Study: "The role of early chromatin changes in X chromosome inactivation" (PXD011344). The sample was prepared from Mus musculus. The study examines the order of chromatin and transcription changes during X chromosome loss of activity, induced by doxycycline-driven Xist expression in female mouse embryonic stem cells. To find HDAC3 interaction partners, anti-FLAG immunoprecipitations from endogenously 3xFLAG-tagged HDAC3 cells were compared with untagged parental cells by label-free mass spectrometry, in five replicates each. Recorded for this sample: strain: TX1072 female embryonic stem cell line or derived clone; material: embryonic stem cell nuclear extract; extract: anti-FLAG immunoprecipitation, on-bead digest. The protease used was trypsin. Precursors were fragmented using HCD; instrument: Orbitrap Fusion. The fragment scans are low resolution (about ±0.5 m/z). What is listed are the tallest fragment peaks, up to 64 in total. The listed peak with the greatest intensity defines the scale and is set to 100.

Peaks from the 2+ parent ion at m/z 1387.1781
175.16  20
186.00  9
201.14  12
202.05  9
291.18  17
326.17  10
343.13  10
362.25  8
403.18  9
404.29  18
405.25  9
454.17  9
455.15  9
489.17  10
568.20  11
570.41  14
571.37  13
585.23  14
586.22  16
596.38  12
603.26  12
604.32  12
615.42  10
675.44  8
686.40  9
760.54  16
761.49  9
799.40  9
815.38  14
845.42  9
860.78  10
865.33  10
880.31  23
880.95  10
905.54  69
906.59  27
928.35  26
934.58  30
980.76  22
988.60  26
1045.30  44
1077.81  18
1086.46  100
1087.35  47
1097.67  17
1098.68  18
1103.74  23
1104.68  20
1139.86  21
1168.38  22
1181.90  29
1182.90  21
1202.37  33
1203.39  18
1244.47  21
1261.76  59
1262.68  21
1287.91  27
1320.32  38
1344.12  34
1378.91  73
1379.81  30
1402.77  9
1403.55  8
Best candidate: SLSNSNPDISGTPTSPDDEVRSIIGSK
How sure: 99%
Modified residues: none
Theoretical neutral mass: 2772.3414 Da
Precursor error: +0.1 ppm
Matched intensity: 28%
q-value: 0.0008
Observed mass: 2772.342 Da
Peaks accounted for:
m/z 1086.46: y21^2+
m/z 1344.12: y26^2+
m/z 928.35: b9
m/z 988.60: y9
m/z 1103.74: y10
m/z 1104.68: y10 isotope
m/z 404.29: y4
m/z 291.18: y3
m/z 760.54: y7
m/z 586.22: b6-NH3
m/z 815.38: b8
m/z 585.23: b6-H2O
m/z 603.26: b6
m/z 201.14: b2
m/z 489.17: b5
m/z 761.49: y7 isotope
m/z 1402.77: y13